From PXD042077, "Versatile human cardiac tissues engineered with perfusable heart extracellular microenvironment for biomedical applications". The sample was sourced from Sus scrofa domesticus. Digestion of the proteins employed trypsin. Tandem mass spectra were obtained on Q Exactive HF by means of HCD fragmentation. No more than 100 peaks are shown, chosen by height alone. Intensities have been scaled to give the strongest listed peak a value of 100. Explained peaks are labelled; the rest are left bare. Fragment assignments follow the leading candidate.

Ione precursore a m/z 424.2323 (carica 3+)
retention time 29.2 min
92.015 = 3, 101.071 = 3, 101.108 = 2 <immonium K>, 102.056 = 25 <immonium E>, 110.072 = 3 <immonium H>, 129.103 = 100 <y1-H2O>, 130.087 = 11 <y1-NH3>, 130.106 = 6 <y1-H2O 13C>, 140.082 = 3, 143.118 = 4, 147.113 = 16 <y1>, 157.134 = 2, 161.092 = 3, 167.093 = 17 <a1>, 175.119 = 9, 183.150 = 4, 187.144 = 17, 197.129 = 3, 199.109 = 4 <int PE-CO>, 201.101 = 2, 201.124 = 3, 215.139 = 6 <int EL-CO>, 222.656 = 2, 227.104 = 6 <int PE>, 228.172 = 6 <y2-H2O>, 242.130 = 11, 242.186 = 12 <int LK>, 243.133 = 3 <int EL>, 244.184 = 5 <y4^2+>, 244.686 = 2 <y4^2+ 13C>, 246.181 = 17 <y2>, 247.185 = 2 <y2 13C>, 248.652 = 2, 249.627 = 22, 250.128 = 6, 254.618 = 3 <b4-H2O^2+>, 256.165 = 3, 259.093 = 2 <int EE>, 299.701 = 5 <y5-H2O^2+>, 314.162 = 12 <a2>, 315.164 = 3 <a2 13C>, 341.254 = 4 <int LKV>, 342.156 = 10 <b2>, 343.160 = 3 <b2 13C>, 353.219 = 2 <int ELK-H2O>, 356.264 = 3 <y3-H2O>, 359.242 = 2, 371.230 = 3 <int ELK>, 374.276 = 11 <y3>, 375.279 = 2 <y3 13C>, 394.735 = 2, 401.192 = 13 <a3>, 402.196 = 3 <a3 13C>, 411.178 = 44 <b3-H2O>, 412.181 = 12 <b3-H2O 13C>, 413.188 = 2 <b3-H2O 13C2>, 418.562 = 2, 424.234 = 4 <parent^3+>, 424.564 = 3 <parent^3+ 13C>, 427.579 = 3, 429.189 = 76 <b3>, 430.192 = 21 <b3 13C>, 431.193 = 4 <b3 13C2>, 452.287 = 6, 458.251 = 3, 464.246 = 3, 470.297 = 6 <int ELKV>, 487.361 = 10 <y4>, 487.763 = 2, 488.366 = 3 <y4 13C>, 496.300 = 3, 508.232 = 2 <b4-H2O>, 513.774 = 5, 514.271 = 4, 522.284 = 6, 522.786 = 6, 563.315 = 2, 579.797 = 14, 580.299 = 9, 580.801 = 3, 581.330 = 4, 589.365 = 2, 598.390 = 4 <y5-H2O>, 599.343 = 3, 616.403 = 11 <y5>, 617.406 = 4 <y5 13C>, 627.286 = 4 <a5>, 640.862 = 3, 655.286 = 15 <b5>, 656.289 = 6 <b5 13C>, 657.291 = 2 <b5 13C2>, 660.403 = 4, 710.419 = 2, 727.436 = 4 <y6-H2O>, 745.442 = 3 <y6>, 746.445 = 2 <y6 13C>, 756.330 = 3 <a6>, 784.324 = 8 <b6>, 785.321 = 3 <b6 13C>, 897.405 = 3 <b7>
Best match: (cam)-HFSPEELKVK
Estimated probability: 0.70
Competing matches: none of these, 0.30
Measured neutral mass: 1269.675 Da